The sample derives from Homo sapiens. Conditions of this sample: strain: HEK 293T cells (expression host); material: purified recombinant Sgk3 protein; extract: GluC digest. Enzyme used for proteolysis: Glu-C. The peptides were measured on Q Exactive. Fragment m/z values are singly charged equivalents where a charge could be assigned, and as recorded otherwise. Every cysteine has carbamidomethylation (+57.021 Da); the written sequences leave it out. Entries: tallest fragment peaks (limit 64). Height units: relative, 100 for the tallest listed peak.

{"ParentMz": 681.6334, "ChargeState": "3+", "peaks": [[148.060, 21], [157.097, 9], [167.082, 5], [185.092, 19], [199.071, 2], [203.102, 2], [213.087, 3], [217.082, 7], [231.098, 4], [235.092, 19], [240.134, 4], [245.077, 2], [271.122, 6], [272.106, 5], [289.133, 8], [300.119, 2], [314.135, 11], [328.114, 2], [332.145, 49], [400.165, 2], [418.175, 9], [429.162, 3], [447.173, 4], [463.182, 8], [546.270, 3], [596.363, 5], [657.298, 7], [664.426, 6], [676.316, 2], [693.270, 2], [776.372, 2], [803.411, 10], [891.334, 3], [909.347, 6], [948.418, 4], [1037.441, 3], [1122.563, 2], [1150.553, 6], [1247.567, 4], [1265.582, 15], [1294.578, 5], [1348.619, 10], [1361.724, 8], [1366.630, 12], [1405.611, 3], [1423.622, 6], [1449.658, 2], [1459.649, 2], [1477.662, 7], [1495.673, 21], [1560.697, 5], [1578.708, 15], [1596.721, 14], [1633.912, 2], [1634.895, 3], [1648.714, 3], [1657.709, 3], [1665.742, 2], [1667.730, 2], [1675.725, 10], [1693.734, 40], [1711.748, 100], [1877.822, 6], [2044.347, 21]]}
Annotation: 148.060 y1, 157.097 int(PS-CO), 167.082 int(PS-H2O), 185.092 int(PS), 203.102 int(TE-CO), 213.087 int(DP), 217.082 y2-H2O, 231.098 int(TE), 235.092 y2, 271.122 b2-H2O, 272.106 b2-NH3, 289.133 b2, 300.119 int(DPS), 314.135 y3-H2O, 332.145 y3, 400.165 b3-H2O, 418.175 b3, 429.162 y4-H2O, 447.173 y4, 463.182 int(PSYD), 546.270 b4, 657.298 b5-H2O, 693.270 int(PSYDTE), 803.411 b6, 948.418 b16++, 1122.563 a9, 1150.553 b9, 1247.567 b10-H2O, 1265.582 b10, 1348.619 b11-H2O, 1366.630 b11, 1477.662 b12-H2O, 1495.673 b12, 1578.708 b13-H2O, 1596.721 b13, 1693.734 b14-H2O, 1711.748 b14, 1877.822 b16-H2O
Likeliest peptide: CKEKEKPSYDTETDPSE
Estimated confidence: secure, 99%
PTMs: only the fixed ones
Monoisotopic mass: 2041.8786 Da
Mass error: -0.1 ppm
Share of listed intensity explained: 81%
Cleavages seen: 12 of 16
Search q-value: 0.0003
Protein match: Calcyclin-binding protein (CACYBP, Q9HB71)
Residues the ladder does not order: C1-K2, E5-K6, P7-Y9